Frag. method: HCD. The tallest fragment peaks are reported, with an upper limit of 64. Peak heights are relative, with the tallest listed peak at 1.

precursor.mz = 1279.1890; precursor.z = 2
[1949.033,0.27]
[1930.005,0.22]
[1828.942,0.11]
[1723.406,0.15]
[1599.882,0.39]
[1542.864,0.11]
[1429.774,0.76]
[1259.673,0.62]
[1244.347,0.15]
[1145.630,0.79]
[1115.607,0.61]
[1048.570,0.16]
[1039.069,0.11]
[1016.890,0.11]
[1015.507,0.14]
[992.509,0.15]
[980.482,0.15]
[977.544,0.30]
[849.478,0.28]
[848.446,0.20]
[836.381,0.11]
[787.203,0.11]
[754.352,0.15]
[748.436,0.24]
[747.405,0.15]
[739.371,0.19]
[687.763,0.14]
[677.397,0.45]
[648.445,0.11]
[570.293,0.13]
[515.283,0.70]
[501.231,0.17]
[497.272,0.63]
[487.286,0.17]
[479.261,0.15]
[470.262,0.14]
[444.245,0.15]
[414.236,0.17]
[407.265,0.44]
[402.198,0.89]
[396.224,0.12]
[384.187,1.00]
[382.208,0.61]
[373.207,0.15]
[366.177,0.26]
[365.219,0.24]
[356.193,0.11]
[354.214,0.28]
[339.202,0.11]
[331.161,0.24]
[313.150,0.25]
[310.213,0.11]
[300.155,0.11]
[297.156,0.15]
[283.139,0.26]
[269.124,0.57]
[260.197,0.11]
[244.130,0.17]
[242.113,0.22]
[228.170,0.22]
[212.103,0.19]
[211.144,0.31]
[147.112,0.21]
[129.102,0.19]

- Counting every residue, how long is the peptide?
  Residue count: 26.

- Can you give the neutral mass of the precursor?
  2556.363 Da; that is (m/z − 1.00728) times 2.

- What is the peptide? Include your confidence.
  AATSAIITNDGIGINPAQTAGNVFLK 99%

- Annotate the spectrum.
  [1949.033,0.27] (?)
[1930.005,0.22] (y19)
[1828.942,0.11] (y18)
[1723.406,0.15] (?)
[1599.882,0.39] (y16)
[1542.864,0.11] (y15)
[1429.774,0.76] (y14)
[1259.673,0.62] (y12)
[1244.347,0.15] (?)
[1145.630,0.79] (y11)
[1115.607,0.61] (?)
[1048.570,0.16] (y10)
[1039.069,0.11] (?)
[1016.890,0.11] (?)
[1015.507,0.14] (b11)
[992.509,0.15] (?)
[980.482,0.15] (?)
[977.544,0.30] (y9)
[849.478,0.28] (y8)
[848.446,0.20] (?)
[836.381,0.11] (?)
[787.203,0.11] (?)
[754.352,0.15] (?)
[748.436,0.24] (y7)
[747.405,0.15] (?)
[739.371,0.19] (?)
[687.763,0.14] (?)
[677.397,0.45] (y6)
[648.445,0.11] (?)
[570.293,0.13] (?)
[515.283,0.70] (b6)
[501.231,0.17] (?)
[497.272,0.63] (b6-H2O)
[487.286,0.17] (a6)
[479.261,0.15] (?)
[470.262,0.14] (?)
[444.245,0.15] (?)
[414.236,0.17] (?)
[407.265,0.44] (y3)
[402.198,0.89] (b5)
[396.224,0.12] (internal-INPA)
[384.187,1.00] (b5-H2O)
[382.208,0.61] (internal-GINP)
[373.207,0.15] (internal-TSAI)
[366.177,0.26] (?)
[365.219,0.24] (?)
[356.193,0.11] (?)
[354.214,0.28] (?)
[339.202,0.11] (?)
[331.161,0.24] (b4)
[313.150,0.25] (b4-H2O)
[310.213,0.11] (?)
[300.155,0.11] (?)
[297.156,0.15] (internal-PAQ)
[283.139,0.26] (internal-NPA)
[269.124,0.57] (?)
[260.197,0.11] (y2)
[244.130,0.17] (b3)
[242.113,0.22] (?)
[228.170,0.22] (?)
[212.103,0.19] (internal-NP)
[211.144,0.31] (?)
[147.112,0.21] (y1)
[129.102,0.19] (y1-H2O)

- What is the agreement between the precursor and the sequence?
  Since the calculated m/z is 1279.1847, the error works out to +3.4 ppm.

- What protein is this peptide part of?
  Ubiquitin-fold modifier 1 (UFM1, P61960), residues 44 to 69.

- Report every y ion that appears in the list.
  y1, y2, y3, y6, y7, y8, y9, y10, y11, y12, y14, y15, y16, y18 and y19.